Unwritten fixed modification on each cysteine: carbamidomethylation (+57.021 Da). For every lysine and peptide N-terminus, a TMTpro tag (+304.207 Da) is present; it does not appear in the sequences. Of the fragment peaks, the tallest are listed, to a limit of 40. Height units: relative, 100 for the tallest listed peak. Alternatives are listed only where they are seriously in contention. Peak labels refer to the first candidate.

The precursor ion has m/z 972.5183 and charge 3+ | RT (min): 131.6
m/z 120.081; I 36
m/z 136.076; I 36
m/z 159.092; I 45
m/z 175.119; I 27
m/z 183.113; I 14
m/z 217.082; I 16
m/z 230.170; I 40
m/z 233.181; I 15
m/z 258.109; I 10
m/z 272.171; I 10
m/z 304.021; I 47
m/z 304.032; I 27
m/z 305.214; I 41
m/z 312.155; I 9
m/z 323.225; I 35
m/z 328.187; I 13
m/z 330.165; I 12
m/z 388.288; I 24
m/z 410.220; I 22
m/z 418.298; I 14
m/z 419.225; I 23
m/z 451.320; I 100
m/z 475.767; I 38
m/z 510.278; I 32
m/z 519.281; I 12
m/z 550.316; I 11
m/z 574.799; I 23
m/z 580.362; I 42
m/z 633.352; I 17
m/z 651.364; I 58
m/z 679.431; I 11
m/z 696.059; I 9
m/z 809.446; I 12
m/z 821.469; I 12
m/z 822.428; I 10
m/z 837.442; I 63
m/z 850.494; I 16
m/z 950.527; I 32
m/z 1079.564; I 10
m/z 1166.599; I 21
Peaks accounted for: y1+ at 451.320 | y2+ at 580.362 | y3+ at 679.431 | y5+ at 850.494 | y7+ at 1079.564 | b3+ at 550.316 | b4+ at 651.364 | b5+ at 837.442 | b6+ at 950.527 | b8+ at 1166.599 | b4-H2O+ at 633.352 | a5+ at 809.446 | internal SE at 217.082 | internal LSE-H2O at 312.155 | internal IVD at 328.187 | internal LSE at 330.165 | immonium W at 159.092 | cleaved tag at 305.214
Match: SGTTWLSEIVDMVLNDGNVEK
How sure: 99%
Modifications: only the fixed ones; Elemental formula: C115[13C]14H209N27[15N]4O42S; Calculated mass: 2914.5243 Da; Intensity explained: 51%; Bond coverage: 10 of 20; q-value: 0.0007; Source protein: Sulfotransferase 1B1 (Sult1b1, P52847); Position in protein: 49-69; Order taken from the database: S1-T3, S7-E8, I9-L14, N15-D16, G17-N18

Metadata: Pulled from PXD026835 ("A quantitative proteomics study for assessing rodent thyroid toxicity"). Sampled organism(s): Rattus norvegicus. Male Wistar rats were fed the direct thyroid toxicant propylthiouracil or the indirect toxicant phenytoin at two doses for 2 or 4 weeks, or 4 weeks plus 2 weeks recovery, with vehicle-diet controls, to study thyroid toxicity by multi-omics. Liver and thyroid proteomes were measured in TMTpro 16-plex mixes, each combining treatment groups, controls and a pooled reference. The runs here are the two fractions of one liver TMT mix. Conditions of this sample: strain: Wistar (RjHan:WI), male; material: liver; fraction: 2. The peptides come from proteins digested with trypsin. The instrument in this experiment was Q Exactive HF; ions were fragmented by HCD.